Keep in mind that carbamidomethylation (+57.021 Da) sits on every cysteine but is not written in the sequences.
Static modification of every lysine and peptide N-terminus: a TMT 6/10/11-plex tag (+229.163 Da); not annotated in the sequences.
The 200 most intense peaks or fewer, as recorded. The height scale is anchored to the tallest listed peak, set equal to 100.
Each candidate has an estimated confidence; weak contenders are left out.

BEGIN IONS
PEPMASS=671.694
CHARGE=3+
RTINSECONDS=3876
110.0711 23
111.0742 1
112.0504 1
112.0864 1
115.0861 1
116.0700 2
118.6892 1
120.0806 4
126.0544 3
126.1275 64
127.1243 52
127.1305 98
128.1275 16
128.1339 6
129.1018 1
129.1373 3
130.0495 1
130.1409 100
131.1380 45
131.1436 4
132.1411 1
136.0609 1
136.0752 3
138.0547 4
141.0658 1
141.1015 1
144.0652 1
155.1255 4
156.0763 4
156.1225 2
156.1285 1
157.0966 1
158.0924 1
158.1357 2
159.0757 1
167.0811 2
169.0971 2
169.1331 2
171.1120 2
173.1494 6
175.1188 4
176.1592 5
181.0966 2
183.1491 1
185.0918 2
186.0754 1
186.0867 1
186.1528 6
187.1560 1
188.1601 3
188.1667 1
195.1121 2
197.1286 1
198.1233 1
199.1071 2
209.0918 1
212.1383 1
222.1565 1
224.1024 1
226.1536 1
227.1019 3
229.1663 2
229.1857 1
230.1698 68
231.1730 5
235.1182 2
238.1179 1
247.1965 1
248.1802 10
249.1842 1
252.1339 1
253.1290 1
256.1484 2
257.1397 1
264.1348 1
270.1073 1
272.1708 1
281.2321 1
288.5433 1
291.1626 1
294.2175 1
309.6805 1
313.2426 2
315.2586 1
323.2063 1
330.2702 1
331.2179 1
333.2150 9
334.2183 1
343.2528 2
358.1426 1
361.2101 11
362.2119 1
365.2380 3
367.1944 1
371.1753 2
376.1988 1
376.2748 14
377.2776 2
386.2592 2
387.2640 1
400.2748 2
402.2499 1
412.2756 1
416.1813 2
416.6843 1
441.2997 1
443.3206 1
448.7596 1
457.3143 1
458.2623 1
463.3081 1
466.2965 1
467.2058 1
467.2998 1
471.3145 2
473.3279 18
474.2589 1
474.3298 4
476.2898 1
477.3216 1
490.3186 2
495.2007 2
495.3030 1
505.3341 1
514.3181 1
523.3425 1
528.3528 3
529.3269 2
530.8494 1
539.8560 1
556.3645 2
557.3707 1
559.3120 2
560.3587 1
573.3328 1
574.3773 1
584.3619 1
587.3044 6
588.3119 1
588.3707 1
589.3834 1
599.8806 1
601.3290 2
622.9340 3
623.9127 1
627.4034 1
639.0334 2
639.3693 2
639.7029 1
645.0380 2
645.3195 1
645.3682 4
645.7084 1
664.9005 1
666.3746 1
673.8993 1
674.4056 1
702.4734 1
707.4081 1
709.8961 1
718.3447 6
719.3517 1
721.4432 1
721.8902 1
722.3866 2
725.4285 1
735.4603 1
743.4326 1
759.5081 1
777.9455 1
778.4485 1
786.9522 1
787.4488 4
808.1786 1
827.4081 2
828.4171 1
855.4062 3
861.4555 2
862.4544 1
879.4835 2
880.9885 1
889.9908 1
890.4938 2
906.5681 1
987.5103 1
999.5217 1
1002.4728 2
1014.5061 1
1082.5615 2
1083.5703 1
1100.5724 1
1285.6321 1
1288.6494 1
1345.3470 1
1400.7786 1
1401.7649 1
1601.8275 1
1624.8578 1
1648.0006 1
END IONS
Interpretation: MPEMHFKT(+79.97)PK (near certain, 99%)
Formula: C80[13C]12H149N17[15N]3O23PS2 | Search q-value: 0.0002 | Protein's organism: Homo sapiens | Observed mass: 2012.060 Da | Stretches of unproven order: K7-T8
Peak identities:
376.2748,y1+
473.3279,y2+
361.2101,b1+
458.2623,b2+
587.3044,b3+
718.3447,b4+
855.4062,b5+
1002.4728,b6+
556.3645,y3-H3PO4+
457.3143,y4-H3PO4++
530.8494,y5-H3PO4++
664.9005,y7-H3PO4++
777.9455,y9-H3PO4++
721.8902,b8-H3PO4++
333.2150,a1+
559.3120,a3+
827.4081,a5+
639.0334,precursor-H3PO4+++
358.1426,internal PEM
495.2007,internal PEMH
999.5217,internal PEMHFK
110.0711,immonium H
120.0806,immonium F
230.1698,cleaved tag
126.1275,tag reporter
127.1243,tag reporter
127.1305,tag reporter
128.1275,tag reporter
128.1339,tag reporter
129.1373,tag reporter
130.1409,tag reporter
131.1380,tag reporter
131.1436,tag reporter
111.0742,immonium H isotope
132.1411,tag reporter isotope
231.1730,cleaved tag isotope
334.2183,a1+ isotope
362.2119,b1+ isotope
377.2776,y1+ isotope
474.3298,y2+ isotope
557.3707,y3-H3PO4+ isotope
588.3119,b3+ isotope
639.3693,precursor-H3PO4+++ isotope
639.7029,precursor-H3PO4+++ 2nd isotope
719.3517,b4+ isotope
722.3866,b8-H3PO4++ isotope
778.4485,y9-H3PO4++ isotope
828.4171,a5+ isotope

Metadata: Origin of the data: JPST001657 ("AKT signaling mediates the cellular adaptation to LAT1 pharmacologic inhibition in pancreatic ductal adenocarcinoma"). Source species: Homo sapiens. Proteins were cut into peptides with trypsin. Tandem mass spectra were obtained on Q Exactive.